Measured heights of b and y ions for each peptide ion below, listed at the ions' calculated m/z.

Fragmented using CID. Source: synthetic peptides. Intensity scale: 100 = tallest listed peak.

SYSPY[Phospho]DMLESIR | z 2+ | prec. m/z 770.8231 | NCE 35
251.103 1 b2
288.203 1 y2
338.135 4 b3
374.705 1 y6^2
375.235 8 y3
432.218 2 y7^2
504.278 8 y4
602.259 100 y9^2
617.362 5 y5
645.775 79 y10^2
727.307 9 y11^2
748.402 27 y6
793.244 2 b6
863.429 3 y7
924.284 6 b7
1037.369 3 b8
1106.459 2 y8
1166.411 4 b9
1203.512 14 y9
1253.443 2 b10
1290.544 8 y10
1366.527 5 b11

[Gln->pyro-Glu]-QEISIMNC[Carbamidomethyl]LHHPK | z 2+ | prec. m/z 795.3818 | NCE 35
241.082 2 b2
244.166 24 y2
354.166 19 b3
381.224 30 y3
396.203 3 y6^2
441.198 23 b4
453.224 5 y7^2
518.283 37 y4
554.282 21 b5
575.286 21 y9^2
605.273 3 b10^2
618.802 54 y10^2
631.367 18 y5
673.803 8 b11^2
675.344 41 y11^2
685.323 12 b6
722.329 16 b12^2
739.866 7 y12^2
799.365 2 b7
905.441 70 y7
959.396 18 b8
1036.482 100 y8
1072.480 4 b9
1149.566 12 y9
1209.539 53 b10
1236.598 7 y10
1346.598 85 b11
1349.682 2 y11
1443.651 2 b12

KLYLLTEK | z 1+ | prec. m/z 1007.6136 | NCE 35
377.203 5 y3
405.250 4 b3
490.287 16 y4
518.334 13 b4
603.371 31 y5
631.418 54 b5
732.465 32 b6
766.435 28 y6
861.508 100 b7
879.519 68 y7

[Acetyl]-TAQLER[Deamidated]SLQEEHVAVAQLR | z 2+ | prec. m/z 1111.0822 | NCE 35
343.161 12 b3
416.262 8 y3
456.245 32 b4
487.299 57 y4
585.288 47 b5
586.367 36 y5
600.299 3 b10^2
657.404 78 y6
740.399 17 y13^2
742.373 3 b6
756.473 29 y7
782.884 2 b13^2
818.942 22 y14^2
829.405 10 b7
893.532 50 y8
967.484 2 b17^2
1004.035 3 y17^2
1022.574 44 y9
1024.026 33 b18^2
1039.553 13 y18^2
1070.548 17 b9
1151.617 31 y10
1199.590 3 b10
1279.675 35 y11
1328.633 1 b11
1392.759 29 y12
1465.692 14 b12
1479.791 100 y13
1564.760 23 b13
1635.797 8 b14
1636.877 13 y14
1734.866 26 b15
1765.919 5 y15
1805.903 6 b16
1933.961 2 b17

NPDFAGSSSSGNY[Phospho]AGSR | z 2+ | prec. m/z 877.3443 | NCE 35
262.151 2 y2
319.172 7 y3
327.130 4 b3
390.210 17 y4
446.171 2 y8^2
474.198 14 b4
489.687 2 y9^2
545.235 24 b5
602.257 9 b6
633.239 11 y5
640.749 8 y13^2
689.289 16 b7
714.283 20 y14^2
747.282 10 y6
771.796 17 y15^2
776.321 10 b8
804.304 43 y7
820.323 75 y16^2
863.353 8 b9
891.336 43 y8
950.385 8 b10
978.368 48 y9
1007.406 3 b11
1065.400 57 y10
1121.449 5 b12
1152.432 40 y11
1209.453 100 y12
1280.490 68 y13
1364.479 14 b13
1427.559 38 y14
1435.516 10 b14
1492.538 3 b15
1542.586 4 y15
1579.570 3 b16

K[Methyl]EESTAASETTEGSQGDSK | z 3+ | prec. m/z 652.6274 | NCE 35
234.145 18 y2
244.621 1 b4^2
272.160 2 b2
330.664 2 b6^2
349.172 15 y3
366.182 4 b7^2
401.203 3 b3
404.178 2 y8^2
406.193 38 y4
409.698 6 b8^2
454.701 9 y9^2
474.219 11 b9^2
488.235 2 b4
505.225 16 y10^2
524.743 34 b10^2
534.252 26 y5
569.747 7 y11^2
575.267 35 b11^2
589.283 6 b5
613.263 14 y12^2
621.284 35 y6
639.788 93 b12^2
660.320 19 b6
668.299 19 b13^2
678.305 100 y7
684.300 3 y14^2
711.815 25 b14^2
731.357 15 b7
734.824 2 y15^2
775.844 79 b15^2
804.355 27 b16^2
807.348 45 y8
818.389 3 b8
861.869 70 b17^2
905.385 18 b18^2
908.396 20 y9
947.432 12 b9
1009.443 15 y10
1048.479 10 b10
1138.486 3 y11
1149.527 3 b11
1225.518 1 y12

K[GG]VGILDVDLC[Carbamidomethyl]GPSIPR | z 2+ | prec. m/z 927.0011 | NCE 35
272.172 11 y2
342.214 15 b2
385.256 5 y3
399.235 7 b3
450.242 1 y8^2
472.288 4 y4
477.766 2 b8^2
512.319 32 b4
534.308 1 b9^2
557.290 9 y10^2
569.341 22 y5
614.803 2 y11^2
625.403 27 b5
626.362 51 y6
642.834 2 b11^2
671.345 2 y12^2
691.361 3 b12^2
727.887 5 y13^2
734.877 2 b13^2
740.430 22 b6
756.398 5 y14^2
786.393 40 y7
791.419 7 b14^2
805.932 7 y15^2
839.499 34 b7
899.477 73 y8
954.525 25 b8
1014.504 60 y9
1067.609 21 b9
1113.572 48 y10
1227.640 24 b10
1228.599 88 y11
1284.662 12 b11
1341.683 100 y12
1381.714 1 b12
1454.767 13 y13
1468.746 4 b13
1511.789 86 y14
1581.830 32 b14
1610.857 4 y15
1678.883 7 b15

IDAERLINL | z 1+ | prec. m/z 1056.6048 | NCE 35
585.299 3 b5
628.414 9 y5
698.383 4 b6
811.467 4 b7
828.494 100 y7
925.510 9 b8
943.521 18 y8

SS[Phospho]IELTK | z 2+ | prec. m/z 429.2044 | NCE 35
147.113 31 y1
245.647 5 y4^2
248.160 40 y2
255.038 33 b2
302.189 9 y5^2
361.245 57 y3
368.122 10 b3
385.688 25 y6^2
490.287 100 y4
497.164 20 b4
603.371 95 y5
610.248 6 b5
711.296 25 b6
770.370 9 y6

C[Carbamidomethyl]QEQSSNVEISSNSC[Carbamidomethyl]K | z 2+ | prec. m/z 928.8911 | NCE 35
289.096 4 b2
307.143 6 y2
394.175 7 y3
418.139 8 b3
508.218 4 y4
512.242 6 y9^2
546.198 12 b4
595.250 15 y5
612.780 5 y11^2
633.230 6 b5
682.282 100 y6
720.262 4 b6
784.846 2 y14^2
795.367 79 y7
834.305 63 b7
848.876 5 y15^2
1023.478 36 y9
1062.416 15 b9
1137.521 13 y10
1175.500 35 b10
1224.552 26 y11
1262.532 5 b11
1311.584 27 y12
1439.643 13 y13
1463.607 5 b13
1550.639 4 b14
1568.686 18 y14

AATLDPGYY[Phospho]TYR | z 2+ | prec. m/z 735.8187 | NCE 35
244.129 2 b3
338.182 1 y2
357.213 2 b4
439.230 1 y3
472.240 21 b5
500.202 8 y7^2
557.716 2 y8^2
614.258 3 y9^2
626.314 1 b7
664.782 10 y10^2
682.260 5 y4
789.378 4 b8
845.323 2 y5
902.344 7 y6
999.397 100 y7
1114.424 21 y8
1227.508 2 y9

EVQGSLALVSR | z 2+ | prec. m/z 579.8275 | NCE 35
175.119 10 y1
229.118 6 b2
262.151 100 y2
357.177 10 b3
361.219 90 y3
373.232 3 y7^2
401.743 1 y8^2
414.198 4 b4
465.772 96 y9^2
474.303 72 y4
501.230 10 b5
515.306 9 y10^2
545.341 78 y5
614.314 10 b6
658.425 46 y6
685.352 13 b7
745.457 16 y7
798.436 17 b8
802.478 78 y8
897.504 26 b9
930.537 29 y9
984.536 6 b10

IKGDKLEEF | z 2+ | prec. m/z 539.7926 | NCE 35
166.086 7 y1
207.621 1 b4^2
242.186 14 b2
295.129 3 y2
392.732 2 b7^2
414.235 8 b4
419.203 1 y7^2
424.171 2 y3
457.253 33 b8^2
483.251 48 y8^2
655.414 6 b6
665.350 6 y5
780.377 3 y6
784.456 19 b7
837.399 100 y7
913.499 12 b8
965.494 3 y8